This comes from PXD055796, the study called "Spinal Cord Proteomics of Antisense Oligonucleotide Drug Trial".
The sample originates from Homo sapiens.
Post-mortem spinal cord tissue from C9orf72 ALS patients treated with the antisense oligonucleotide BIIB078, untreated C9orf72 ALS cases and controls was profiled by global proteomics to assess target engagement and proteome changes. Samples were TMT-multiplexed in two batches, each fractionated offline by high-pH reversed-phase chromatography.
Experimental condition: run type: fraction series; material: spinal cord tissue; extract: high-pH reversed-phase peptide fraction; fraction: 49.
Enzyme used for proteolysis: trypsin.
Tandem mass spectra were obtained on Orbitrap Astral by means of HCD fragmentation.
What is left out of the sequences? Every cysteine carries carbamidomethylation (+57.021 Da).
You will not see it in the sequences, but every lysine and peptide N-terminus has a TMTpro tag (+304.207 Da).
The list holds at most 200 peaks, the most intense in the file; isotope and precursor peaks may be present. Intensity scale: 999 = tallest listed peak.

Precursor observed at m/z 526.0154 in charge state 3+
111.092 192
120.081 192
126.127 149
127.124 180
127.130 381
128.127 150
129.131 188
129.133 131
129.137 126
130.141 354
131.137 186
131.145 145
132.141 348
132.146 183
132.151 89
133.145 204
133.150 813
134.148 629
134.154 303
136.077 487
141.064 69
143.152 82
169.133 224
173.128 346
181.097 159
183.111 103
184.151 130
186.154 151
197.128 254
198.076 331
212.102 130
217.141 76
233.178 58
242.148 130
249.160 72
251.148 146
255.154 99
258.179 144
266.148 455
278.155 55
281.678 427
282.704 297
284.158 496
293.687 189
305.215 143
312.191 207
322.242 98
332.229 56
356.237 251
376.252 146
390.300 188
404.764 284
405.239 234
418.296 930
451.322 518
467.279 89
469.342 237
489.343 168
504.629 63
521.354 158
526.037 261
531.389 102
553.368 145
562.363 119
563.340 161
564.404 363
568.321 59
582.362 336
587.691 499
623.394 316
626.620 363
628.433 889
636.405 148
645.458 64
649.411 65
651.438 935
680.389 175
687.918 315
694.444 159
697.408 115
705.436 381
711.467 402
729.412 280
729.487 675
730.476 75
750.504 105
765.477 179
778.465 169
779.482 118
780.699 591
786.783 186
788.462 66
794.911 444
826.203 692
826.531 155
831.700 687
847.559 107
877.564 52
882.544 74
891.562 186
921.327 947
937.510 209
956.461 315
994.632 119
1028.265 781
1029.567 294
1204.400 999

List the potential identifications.
LPLTPVSLK
Probability correct: 0.99

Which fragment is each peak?
126.127 reporter ion; 127.124 reporter ion; 127.130 reporter ion; 128.127 reporter ion; 129.131 reporter ion; 129.133 reporter ion; 129.137 reporter ion; 130.141 reporter ion; 131.137 reporter ion; 131.145 reporter ion; 132.141 reporter ion; 132.146 reporter ion; 132.151 reporter ion; 133.145 reporter ion; 133.150 reporter ion; 134.148 reporter ion; 134.154 reporter ion; 282.704 y(2)^2; 305.215 cleaved tag; 312.191 int PLT; 390.300 a(1); 418.296 b(1); 451.322 y(1); 564.404 y(2); 628.433 b(3); 651.438 y(3); 711.467 b(4)-18; 729.487 b(4); 750.504 y(4); 847.559 y(5); 994.632 b(7)-18

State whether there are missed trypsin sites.
Missed cleavages: none.

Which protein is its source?
Oncostatin-M-specific receptor subunit beta (OSMR, Q99650), residues 30 to 38.

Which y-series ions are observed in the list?
y1, y2, y3, y4 and y5.